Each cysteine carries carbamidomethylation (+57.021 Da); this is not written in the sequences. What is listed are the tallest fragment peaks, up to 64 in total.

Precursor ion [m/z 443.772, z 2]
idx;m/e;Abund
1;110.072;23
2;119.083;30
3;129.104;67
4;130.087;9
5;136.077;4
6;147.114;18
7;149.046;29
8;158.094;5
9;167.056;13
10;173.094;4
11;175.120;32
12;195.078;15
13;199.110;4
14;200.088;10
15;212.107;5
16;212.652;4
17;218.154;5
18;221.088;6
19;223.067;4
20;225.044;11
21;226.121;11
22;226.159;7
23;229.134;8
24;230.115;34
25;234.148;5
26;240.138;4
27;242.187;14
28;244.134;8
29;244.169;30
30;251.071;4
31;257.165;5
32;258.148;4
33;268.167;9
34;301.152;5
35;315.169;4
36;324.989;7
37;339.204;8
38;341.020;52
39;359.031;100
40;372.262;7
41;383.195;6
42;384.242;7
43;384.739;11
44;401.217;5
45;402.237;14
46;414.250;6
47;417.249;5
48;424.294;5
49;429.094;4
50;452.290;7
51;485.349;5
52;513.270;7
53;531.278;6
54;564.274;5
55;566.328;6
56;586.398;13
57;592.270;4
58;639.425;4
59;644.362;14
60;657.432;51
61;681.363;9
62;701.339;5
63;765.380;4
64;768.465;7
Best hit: TQATLKPK
P(correct): 99%
Share of listed intensity explained: 34%
Protein match: 28S rRNA (cytosine(4447)-C(5))-methyltransferase (NOP2, P46087)
Assigned peaks:
147.114: y1
244.169: y2
372.262: y3
485.349: y4
586.398: y5
657.432: y6
230.115: b2
301.152: b3
129.104: y1-H2O
130.087: y1-NH3
226.159: y2-H2O
639.425: y6-H2O
768.465: y7-NH3
384.242: y7-H2O 2+
384.739: y7-NH3 2+
212.107: b2-H2O

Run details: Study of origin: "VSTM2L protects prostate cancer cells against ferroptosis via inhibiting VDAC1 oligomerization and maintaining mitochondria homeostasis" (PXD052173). The sample analysed here came from Homo sapiens. Conditions of this sample: strain: LNCaP; material: cells; health: prostate cancer; genotype: overexpression of Flag-VDAC1; treatment: anti-Flag pull-down of VDAC1; extract: anti-Flag immunoprecipitate, gel bands. Cleaved with trypsin. Fragment spectra were generated by HCD and measured on Q Exactive HF.